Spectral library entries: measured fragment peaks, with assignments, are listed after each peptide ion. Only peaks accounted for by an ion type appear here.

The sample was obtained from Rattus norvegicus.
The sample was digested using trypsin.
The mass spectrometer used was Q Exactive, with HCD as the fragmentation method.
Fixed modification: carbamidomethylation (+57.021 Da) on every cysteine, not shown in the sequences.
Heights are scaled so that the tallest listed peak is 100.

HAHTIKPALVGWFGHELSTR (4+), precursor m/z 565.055
141.1020   40 int(PA-CO)
159.0914   41 immonium W
169.0973   94 int(PA)
175.1195   34 y1+
181.1095   27 a2+
185.1287   12 int(AL)
209.1038   100 b2+
221.1042   12 int(HT-H2O)
239.1145   28 int(HT)
244.1082   17 int(GW)
282.1812   71 int(PAL)
328.1519   58 b3-H2O+
346.1630   21 b3+
363.1985   24 y3+
381.2487   18 int(PALV)
429.1972   34 b4-H2O+
447.2101   34 b4+
473.7426   13 y8++
476.2822   49 y4+
532.2963   17 a5+
542.2821   49 b5-H2O+
560.2935   46 b5+
595.2918   37 y10++
605.3240   67 y5+
644.8249   27 y11++
688.3871   20 b6+
701.3741   23 y12++
736.8854   15 y13++
742.3845   32 y6+
785.4168   40 y14++
799.4069   100 y7+
946.4705   71 y8+
1132.5437   19 y9+
1189.5779   83 y10+
1288.6378   18 y11+
Match confidence: firm

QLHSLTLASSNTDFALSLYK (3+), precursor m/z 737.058
147.1128   65 y1+
157.0617   20 int(SS-H2O)
159.0769   17 int(AS)
173.1288   39 int(SL-CO)
175.0726   24 int(SS)
185.1301   19 int(LA)
187.1453   19 int(LT-CO)
197.1300   21 int(LT-H2O)
201.1237   47 int(SL)
202.0837   18 int(SN)
214.1578   20 a2+
215.1404   21 int(LT)
216.0987   32 int(NT)
310.1761   75 y2+
379.2119   31 b3+
423.2641   25 y3+
467.2598   17 b9-H2O++
510.2932   93 y4+
561.3191   19 b5-H2O+
579.3260   28 b5+
623.3758   57 y5+
662.3622   61 b6-H2O+
663.3553   33 b6-NH3+
680.3715   77 b6+
694.4174   72 y6+
775.4479   64 b7-H2O+
793.4563   53 b7+
841.4818   96 y7+
846.4869   27 b8-H2O+
847.4758   36 b8-NH3+
864.5001   64 b8+
933.5113   22 b9-H2O+
951.5328   17 b9+
956.5078   100 y8+
1057.5574   70 y9+
1153.5908   15 y10-H2O+
1154.5768   29 y10-NH3+
1171.5867   40 y10+
1241.6107   22 y11-NH3+
1258.6367   25 y11+
1328.6466   17 y12-NH3+
1329.6537   18 y12-NH3+ isotope
1345.6677   20 y12+
Match confidence: firm

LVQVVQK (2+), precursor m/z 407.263
147.1124   61 y1+
185.1651   100 a2+
213.1602   21 b2+
257.1610   15 y2-H2O+
258.1450   34 y2-NH3+
275.1715   16 y2+
327.2042   13 int(VQV)
374.2380   24 y3+
473.3084   17 y4+
584.3425   33 y5-NH3+
601.3641   34 y5+
700.4346   15 y6+
Match confidence: firm

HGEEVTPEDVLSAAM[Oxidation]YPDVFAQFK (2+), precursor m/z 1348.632
195.0877   22 b2+
294.1809   25 y2+
306.1193   12 b3-H2O+
312.1550   10 int(PDV)
324.1296   19 b3+
347.1712   6 int(FAQ)
404.2285   10 y3-H2O+
405.2127   12 y3-NH3+
422.2391   17 y3+
425.1766   6 a4+
435.1620   7 b4-H2O+
453.1719   38 b4+
493.2759   33 y4+
524.2452   22 a5+
530.2614   6 int(PDVFA)
552.2402   69 b5+
625.2935   11 a6+
635.2770   55 b6-H2O+
640.3442   37 y5+
653.2877   100 b6+
658.3175   9 int(PDVFAQ)
739.4125   31 y6+
879.3817   13 b8+
951.4924   81 y8+
994.4095   40 b9+
1075.4670   6 b10-H2O+
1093.4799   34 b10+
1114.5547   30 y9+
1178.5637   6 y21-NH3++
1188.5536   5 b11-H2O+
1197.5897   12 y10-CH4SO+
1206.5621   40 b11+
1261.5903   13 y10+
1268.6295   12 y11-CH4SO+
1275.5786   9 b23++
1293.5951   16 b12+
1316.6324   56 p-CH4SO++
1332.6283   21 y11+
1340.1271   19 p-NH3++
1346.6207   12 b13-H2O+
1364.6302   21 b13+
1403.6635   13 y12+
1426.6991   12 y13-CH4SO+
1435.6670   24 b14+
1490.6968   26 y13+
1518.7117   8 b15-CH4SO+
1539.7839   8 y14-CH4SO+
1582.7057   15 b15+
1603.7800   14 y14+
1638.8492   7 y15-CH4SO+
1681.7708   16 b16-CH4SO+
1702.8473   12 y15+
1745.7712   25 b16+
1817.8818   6 y16+
1957.8558   8 b18+
1979.9679   22 y18-CH4SO+
2043.9691   37 y18+
2056.9160   6 b19+
2081.0176   7 y19-CH4SO+
2145.0188   13 y19+
Match confidence: firm

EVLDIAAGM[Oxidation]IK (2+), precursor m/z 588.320
147.1125   75 y1+
201.1231   100 a2+
229.1173   53 b2+
260.1969   12 y2+
324.1945   12 b3-H2O+
439.2201   15 b4-H2O+
457.2270   12 b4+
535.2914   18 y5+
542.3264   15 y6-CH4SO+
606.3325   47 y6+
719.4020   16 y7+
770.4418   17 y8-CH4SO+
834.4323   15 y8+
947.5174   15 y9+
Match confidence: firm